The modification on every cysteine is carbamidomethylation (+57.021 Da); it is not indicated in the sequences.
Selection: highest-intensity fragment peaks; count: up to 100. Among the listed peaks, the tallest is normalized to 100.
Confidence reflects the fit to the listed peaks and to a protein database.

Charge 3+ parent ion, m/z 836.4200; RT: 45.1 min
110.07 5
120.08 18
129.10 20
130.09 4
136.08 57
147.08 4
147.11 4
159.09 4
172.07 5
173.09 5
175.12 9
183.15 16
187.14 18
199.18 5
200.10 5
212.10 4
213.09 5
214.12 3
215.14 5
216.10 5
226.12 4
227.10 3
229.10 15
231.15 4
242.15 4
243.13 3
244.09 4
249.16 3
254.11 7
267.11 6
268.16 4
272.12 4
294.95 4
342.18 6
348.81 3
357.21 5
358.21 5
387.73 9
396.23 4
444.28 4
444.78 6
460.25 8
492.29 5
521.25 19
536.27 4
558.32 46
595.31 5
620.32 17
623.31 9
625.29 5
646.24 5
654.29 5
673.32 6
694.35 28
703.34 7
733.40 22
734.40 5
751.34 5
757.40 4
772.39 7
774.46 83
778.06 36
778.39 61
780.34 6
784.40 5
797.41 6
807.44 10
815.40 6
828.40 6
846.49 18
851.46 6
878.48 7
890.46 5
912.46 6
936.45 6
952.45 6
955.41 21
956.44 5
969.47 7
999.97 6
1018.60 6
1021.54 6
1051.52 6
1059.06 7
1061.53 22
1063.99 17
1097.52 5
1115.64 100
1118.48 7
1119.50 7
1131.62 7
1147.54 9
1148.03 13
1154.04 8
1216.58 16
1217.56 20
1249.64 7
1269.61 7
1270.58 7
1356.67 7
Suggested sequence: SSPLGQNDNSEYVPMLPGKFLGR selected as M+1
Match confidence: 0.75
Other possibilities: SSPLGQNDN[Deamidated]SEYVPMLPGKFLGR, 0.10
Protein: Insulin receptor substrate 4 (IRS4, O14654)
Position in protein: 817-839
Observed mass: 2506.238 Da (M+1 peak)
Fragment annotation (best match):
mz,ion
175.12,y1+ +R
492.29,y4+ +FLG
774.46,y7+ +PGK
387.73,y7++
444.28,y8++ +L
1018.60,y9+ +M
1115.64,y10+ +P
558.32,y10++
797.41,y14++
1061.53,y19++
778.06,y21+++ +PL
272.12,b3+ +SSP
254.11,b3-H2O+
147.08,a2+
342.18,internal PML
396.23,internal PLGQ
625.29,internal PLGQND
120.08,immonium F
136.08,immonium Y
778.39,y21+++ iso1

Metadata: Material from Homo sapiens was analysed. Digestion: trypsin. Method used for fragmentation: HCD.